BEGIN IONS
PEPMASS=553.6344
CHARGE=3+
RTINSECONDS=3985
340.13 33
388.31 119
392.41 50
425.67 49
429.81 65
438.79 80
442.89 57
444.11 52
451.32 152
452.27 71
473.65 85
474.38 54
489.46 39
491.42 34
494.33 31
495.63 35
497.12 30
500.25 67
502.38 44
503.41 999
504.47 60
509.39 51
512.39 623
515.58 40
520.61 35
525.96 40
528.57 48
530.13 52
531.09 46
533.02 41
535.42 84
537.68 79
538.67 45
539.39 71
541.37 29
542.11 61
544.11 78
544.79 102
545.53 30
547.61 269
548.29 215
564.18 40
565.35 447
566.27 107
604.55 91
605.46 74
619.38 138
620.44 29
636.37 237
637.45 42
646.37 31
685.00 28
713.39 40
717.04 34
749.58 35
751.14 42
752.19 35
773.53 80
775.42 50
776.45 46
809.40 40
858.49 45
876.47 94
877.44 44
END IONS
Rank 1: [TMTpro]-EMIEESANK[TMTpro], about even, 55%; alternatively [TMTpro]-ENHPYFDK[TMTpro] with an M+1 precursor, less likely, 5%; alternatively another sequence or form, about even, 40%
Marked peaks (first sequence):
451.32	y1
503.41	b6-18(2+)
512.39	b6(2+)
565.35	y2 or b2
604.55	y8-18(2+) or b8(2+)
619.38	y3-17
620.44	y3-17 isotope
636.37	y3
637.45	y3 isotope

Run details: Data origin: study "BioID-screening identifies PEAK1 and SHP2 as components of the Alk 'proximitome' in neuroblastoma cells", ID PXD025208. Source organism: Homo sapiens. The sample: strain: neuroblastoma cell line expressing inducible ALK-BirA*; material: cells; extract: streptavidin pull-down of biotinylated proteins. Peptides were generated by digestion with trypsin. Data were collected with CID fragmentation on Orbitrap Fusion Lumos. Fragments were measured at unit resolution, so match them within 0.5 m/z.